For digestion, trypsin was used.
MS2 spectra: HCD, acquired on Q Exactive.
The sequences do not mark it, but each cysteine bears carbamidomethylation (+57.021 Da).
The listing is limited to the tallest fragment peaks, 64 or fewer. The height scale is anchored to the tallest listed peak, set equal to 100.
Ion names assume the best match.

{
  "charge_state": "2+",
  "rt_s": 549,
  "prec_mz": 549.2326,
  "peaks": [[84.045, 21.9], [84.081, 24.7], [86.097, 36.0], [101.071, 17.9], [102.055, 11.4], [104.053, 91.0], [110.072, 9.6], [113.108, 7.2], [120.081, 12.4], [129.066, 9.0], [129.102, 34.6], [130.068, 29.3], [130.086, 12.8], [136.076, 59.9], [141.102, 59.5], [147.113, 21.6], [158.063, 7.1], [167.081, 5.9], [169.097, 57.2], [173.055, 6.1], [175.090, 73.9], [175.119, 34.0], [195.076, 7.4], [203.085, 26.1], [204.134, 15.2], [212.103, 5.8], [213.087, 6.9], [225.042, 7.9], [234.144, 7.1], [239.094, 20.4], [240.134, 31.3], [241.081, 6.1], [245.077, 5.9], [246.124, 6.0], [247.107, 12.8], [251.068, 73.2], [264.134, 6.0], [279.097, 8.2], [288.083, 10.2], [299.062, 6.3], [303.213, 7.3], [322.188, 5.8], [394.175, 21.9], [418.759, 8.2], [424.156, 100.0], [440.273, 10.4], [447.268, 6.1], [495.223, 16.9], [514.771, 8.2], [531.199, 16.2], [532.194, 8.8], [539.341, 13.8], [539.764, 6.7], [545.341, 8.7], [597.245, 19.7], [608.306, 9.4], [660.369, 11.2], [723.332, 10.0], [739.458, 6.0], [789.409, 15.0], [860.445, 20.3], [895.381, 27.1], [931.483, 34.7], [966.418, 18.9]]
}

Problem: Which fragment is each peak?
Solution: 147.11 (y1); 234.14 (y2); 394.18 (y3); 495.22 (y4); 608.31 (y5); 723.33 (y6); 895.38 (y8); 966.42 (y9); 203.09 (b2); 129.10 (y1-H2O); 130.09 (y1-NH3); 175.09 (a2); 288.08 (int GDD); 84.08 (imm K-NH3); 86.10 (imm L/I); 104.05 (imm M)

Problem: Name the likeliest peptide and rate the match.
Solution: MAGDDLTCSK
Confidence: 99%

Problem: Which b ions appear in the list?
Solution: b2.

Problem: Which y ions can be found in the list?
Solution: y1, y2, y3, y4, y5, y6, y8 and y9.

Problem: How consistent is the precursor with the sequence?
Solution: Calc. m/z 549.2337, error -2.0 ppm.